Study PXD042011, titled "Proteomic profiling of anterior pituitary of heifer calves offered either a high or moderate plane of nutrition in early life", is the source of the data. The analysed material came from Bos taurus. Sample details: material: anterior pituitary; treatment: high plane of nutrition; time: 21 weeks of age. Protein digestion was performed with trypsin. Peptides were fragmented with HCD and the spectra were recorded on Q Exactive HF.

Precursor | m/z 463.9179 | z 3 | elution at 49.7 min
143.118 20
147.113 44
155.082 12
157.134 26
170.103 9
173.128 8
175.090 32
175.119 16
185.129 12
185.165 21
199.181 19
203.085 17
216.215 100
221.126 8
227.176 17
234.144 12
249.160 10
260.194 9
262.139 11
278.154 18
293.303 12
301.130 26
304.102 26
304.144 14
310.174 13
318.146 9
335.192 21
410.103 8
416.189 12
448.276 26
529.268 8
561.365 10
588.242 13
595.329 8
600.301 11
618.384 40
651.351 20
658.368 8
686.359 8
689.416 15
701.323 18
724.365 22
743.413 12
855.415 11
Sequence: YHASELAGLITSK
Confidence in the match: 99%
Chemical formula: C62H100N16O20
Explained intensity: 28%
Bonds covered: 9 of 12
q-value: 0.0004
Taxon: Bos taurus
Neutral mass: 1388.732 Da
Order not shown by the fragments: Y1-H2, A3-E5
Peak annotations:
147.113	y(1) +K
234.144	y(2) +S
335.192	y(3) +T
448.276	y(4) +I
561.365	y(5) +L
618.384	y(6) +G
689.416	y(7) +A
301.130	b(2) +YH
588.242	b(5) +ASE
701.323	b(6) +L